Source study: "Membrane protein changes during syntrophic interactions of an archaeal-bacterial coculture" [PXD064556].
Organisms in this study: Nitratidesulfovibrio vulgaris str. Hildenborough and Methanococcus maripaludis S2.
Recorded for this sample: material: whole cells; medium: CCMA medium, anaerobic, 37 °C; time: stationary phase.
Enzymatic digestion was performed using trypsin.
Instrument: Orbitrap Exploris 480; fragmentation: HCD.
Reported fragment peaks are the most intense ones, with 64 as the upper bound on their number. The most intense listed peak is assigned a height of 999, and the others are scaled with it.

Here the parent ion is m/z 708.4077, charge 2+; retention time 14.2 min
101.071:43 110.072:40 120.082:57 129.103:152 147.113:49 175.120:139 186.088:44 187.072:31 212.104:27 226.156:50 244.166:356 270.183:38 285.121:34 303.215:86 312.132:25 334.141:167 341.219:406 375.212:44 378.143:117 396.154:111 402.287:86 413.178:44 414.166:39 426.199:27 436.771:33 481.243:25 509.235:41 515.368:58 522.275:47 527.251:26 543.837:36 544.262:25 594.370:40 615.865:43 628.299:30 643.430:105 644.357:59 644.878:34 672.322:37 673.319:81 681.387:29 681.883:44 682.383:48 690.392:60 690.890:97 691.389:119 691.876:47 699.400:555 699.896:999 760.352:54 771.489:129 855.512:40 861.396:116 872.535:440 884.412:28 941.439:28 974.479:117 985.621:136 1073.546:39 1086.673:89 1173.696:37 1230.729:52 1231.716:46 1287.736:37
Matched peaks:
- a1+, 101.071
- y1+, 175.120
- b2+, 186.088
- y2+, 303.215
- b4-H2O+, 312.132
- QIV internal, 341.219
- y3+, 402.287
- b5-H2O+, 413.178
- b5-NH3+, 414.166
- y7++, 436.771
- y4+, 515.368
- b6-NH3+, 527.251
- y9++, 543.837
- y11++, 615.865
- b7-NH3+, 628.299
- y5+, 643.430
- parent-H2O++, 699.400
- parent-NH3++, 699.896
- y6+, 771.489
- y7-NH3+, 855.512
- y7+, 872.535
- b9-NH3+, 884.412
- y8+, 985.621
- y9+, 1086.673
- y10+, 1173.696
- y11+, 1230.729
- y12+, 1287.736
Suggested sequence: QGGSTITQQIVKR - 0.99
Molecular formula: C59H106N20O20 | Mass error: +8.2 ppm | Intensity explained: 60% | Bond coverage: 12 of 12 | Protein's organism: Nitratidesulfovibrio vulgaris | Residues whose order the peaks leave open: none